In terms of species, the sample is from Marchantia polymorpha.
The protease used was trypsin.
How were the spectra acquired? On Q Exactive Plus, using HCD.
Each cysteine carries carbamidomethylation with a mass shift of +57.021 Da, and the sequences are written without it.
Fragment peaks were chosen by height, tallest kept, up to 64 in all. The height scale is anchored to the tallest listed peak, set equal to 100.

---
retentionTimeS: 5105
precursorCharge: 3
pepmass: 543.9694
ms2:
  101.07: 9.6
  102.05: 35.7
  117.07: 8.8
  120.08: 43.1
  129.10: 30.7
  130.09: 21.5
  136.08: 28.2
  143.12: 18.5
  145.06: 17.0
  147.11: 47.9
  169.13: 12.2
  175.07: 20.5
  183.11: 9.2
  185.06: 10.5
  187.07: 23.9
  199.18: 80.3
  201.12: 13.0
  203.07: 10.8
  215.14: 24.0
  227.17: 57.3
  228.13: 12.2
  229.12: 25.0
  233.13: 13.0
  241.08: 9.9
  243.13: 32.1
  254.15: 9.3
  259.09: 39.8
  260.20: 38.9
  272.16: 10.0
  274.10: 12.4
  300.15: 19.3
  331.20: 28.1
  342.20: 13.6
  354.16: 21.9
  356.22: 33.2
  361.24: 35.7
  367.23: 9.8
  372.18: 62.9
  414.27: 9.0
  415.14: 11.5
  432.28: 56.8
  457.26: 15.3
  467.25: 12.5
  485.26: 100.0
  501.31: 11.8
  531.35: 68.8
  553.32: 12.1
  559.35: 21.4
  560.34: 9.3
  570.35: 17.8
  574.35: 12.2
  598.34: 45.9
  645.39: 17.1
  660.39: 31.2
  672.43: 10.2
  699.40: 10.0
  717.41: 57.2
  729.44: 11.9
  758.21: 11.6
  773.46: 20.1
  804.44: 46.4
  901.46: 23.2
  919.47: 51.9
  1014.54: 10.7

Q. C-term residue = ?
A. That is lysine (K).

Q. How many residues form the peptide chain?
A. Residue count: 15.

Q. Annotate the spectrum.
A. 147.11 = y1 +K, 260.20 = y2 +L, 361.24 = y3 +T, 432.28 = y4 +A, 531.35 = y5 +V, 660.39 = y6 +E, 717.41 = y7 +G, 804.44 = y8 +S, 919.47 = y9 +D, 227.17 = b2 +II, 356.22 = b3 +E, 485.26 = b4 +E, 598.34 = b5 +L, 129.10 = y1-H2O, 130.09 = y1-NH3, 414.27 = y4-H2O, 699.40 = y7-H2O, 901.46 = y9-H2O, 1014.54 = y10-H2O, 467.25 = b4-H2O, 199.18 = a2, 457.26 = a4, 570.35 = a5, 117.07 = SG-CO internal, 145.06 = SG internal, 175.07 = DS-CO internal, 185.06 = DS-H2O internal, 187.07 = GE internal, 201.12 = LD-CO internal, 203.07 = DS internal, 215.14 = TL internal, 229.12 = LD internal, 241.08 = EE-H2O internal, 243.13 = IE internal, 254.15 = VAT-H2O internal, 259.09 = EE internal, 272.16 = VAT internal, 274.10 = SGE internal, 300.15 = EVA internal, 342.20 = LLD internal, 354.16 = IEE-H2O internal, 372.18 = IEE internal, 102.05 = imm E

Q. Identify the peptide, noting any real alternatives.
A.
1) IIEELLDSGEVATLK - almost certain, 99%

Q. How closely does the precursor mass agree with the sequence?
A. Calculation gives m/z 543.9697, hence an error of -0.6 ppm.

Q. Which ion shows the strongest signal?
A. m/z 485.26 is labelled b4, which refers to the first 4 residues (IIEE), charge 1+.

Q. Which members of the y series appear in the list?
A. y1, y2, y3, y4, y5, y6, y7, y8 and y9.